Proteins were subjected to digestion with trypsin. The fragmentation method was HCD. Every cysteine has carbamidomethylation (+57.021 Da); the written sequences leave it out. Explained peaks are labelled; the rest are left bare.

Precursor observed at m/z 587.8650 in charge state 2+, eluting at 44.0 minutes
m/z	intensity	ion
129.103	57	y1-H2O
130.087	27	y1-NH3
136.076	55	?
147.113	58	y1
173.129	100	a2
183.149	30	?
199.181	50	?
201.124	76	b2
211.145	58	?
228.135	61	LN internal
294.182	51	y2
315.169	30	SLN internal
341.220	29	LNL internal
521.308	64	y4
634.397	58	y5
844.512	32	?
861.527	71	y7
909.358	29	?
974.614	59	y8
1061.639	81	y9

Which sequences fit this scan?
ISLNLINIFK, probability 99%

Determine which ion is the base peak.
m/z 173.129 corresponds to a2, i.e. the first 2 residues (IS), charge 1+, minus CO.

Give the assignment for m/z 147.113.
The identity of the m/z 147.113 peak is y1: the last residue (K), charge 1+.